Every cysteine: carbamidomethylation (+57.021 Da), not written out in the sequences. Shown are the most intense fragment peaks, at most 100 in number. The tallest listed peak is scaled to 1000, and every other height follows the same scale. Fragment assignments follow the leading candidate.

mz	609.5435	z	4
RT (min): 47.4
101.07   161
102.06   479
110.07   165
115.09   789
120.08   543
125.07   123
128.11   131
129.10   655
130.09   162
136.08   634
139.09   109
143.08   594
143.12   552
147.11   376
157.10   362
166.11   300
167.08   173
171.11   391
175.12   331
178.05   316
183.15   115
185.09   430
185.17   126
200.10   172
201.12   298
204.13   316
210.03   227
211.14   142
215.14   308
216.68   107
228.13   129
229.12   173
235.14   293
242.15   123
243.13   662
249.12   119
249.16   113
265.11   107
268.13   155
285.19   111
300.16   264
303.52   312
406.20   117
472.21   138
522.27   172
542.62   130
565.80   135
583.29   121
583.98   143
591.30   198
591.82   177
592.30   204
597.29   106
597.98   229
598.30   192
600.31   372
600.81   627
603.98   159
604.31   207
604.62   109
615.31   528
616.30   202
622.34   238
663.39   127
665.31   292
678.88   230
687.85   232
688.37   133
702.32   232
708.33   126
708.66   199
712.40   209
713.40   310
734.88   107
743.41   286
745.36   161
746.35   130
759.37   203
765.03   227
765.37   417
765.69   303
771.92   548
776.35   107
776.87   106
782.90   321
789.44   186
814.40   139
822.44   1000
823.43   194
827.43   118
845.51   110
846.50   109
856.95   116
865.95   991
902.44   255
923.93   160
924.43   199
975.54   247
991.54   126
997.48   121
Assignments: y1+ +K (147.11), y2+ +G (204.13), y6+ (615.31), y7+ +K (743.41), y12++ (687.85), y13++ +N[Deamidated] (745.36), y15+++ +YH (597.29), y16++ +G (923.93), y17++ +F (997.48), y17+++ (665.31), y18+++ +E (708.33), y20+++ +GL (765.03), b2+ +AA (143.08), b3+ +G (200.10), y1-H2O+ (129.10), y1-NH3+ (130.09), b2-H2O+ (125.07), a2+ (115.09), internal AGL (242.15), internal GLE (300.16), immonium Q (101.07), immonium E (102.06), immonium H (110.07), immonium F (120.08), immonium Y (136.08), y18+++ isotope (708.66), y20+++ isotope (765.37), y16++ isotope (924.43)
Putative peptide: AAGLEFGYHN[Deamidated]HAFEFKPAQDGK, fairly high
Mods: deamidation on N10 | Molecular formula: C112H155N29O33 | Precursor error: +4.4 ppm | Share of listed intensity explained: 33% | Backbone bonds with an ion: 12 of 21 | Precursor neutral mass: 2434.145 Da | Order taken from the database: Y8-H9, H11-F15, P17-D20

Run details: Organism(s): Cohnella sp. The sample: strain: 56 VKM B-36720; genome: JAZDQE000000000; material: culture supernatant (secretome); extract: in-gel tryptic digest. The proteins underwent trypsin digestion. Instrument used: Q Exactive HF. Fragmentation used: HCD.